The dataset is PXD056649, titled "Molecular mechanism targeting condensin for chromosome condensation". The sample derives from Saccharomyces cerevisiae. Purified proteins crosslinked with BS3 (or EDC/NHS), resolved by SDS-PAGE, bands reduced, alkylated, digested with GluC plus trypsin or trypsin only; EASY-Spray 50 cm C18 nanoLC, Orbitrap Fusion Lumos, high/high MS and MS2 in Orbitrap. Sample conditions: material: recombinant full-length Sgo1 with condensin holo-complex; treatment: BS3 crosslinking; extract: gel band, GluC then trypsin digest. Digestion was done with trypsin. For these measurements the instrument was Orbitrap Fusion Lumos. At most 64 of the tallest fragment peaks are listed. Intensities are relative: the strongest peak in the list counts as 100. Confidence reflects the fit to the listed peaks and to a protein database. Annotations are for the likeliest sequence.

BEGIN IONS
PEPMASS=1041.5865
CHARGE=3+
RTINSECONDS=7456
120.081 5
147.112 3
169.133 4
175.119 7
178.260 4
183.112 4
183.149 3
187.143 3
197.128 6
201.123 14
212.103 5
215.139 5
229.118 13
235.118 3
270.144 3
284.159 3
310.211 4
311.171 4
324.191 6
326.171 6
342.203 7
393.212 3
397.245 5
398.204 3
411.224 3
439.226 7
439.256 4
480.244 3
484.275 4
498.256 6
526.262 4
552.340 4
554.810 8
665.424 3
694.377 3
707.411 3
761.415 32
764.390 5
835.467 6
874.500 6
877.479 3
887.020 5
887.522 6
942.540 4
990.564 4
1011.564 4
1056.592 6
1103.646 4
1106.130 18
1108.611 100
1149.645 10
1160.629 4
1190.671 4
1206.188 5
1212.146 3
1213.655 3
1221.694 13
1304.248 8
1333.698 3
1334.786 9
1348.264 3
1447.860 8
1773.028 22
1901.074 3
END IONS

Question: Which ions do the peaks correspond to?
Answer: 169.133 = int. PV-CO, 175.119 = y1, 187.143 = int. LT-CO, 197.128 = int. PV, 201.123 = a2, 212.103 = int. PN, 215.139 = int. LT, 229.118 = b2, 235.118 = int. PH, 284.159 = int. SPV, 310.211 = int. PVL, 311.171 = int. PNV, 324.191 = b3-H2O, 326.171 = int. PLD, 342.203 = b3, 397.245 = int. SPVL, 398.204 = int. SPNV, 411.224 = b4-H2O, 439.256 = int. PLDI, 498.256 = b5-H2O, 552.340 = int. PLDIL, 554.810 = y10 2+, 665.424 = int. PLDILI, 694.377 = b7-H2O, 761.415 = y7, 874.500 = y8, 887.020 = y16 2+, 887.522 = y16 2+ iso1, 942.540 = y17-NH3 2+, 1011.564 = y9, 1106.130 = y20 2+, 1108.611 = y10, 1149.645 = y21 2+, 1206.188 = y22 2+, 1221.694 = y11, 1304.248 = y24 2+, 1333.698 = b13-NH3, 1334.786 = y12, 1447.860 = y13, 1773.028 = y16, 1901.074 = y17

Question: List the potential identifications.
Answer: EVLSSPVLSPNVQPLDILIPHLPSTSLTR (0.99)

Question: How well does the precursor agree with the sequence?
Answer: Theoretical m/z 1041.5868; mass error -0.3 ppm.

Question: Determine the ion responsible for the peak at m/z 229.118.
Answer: The peak at m/z 229.118 is b2: the first 2 residues (EV), charge 1+.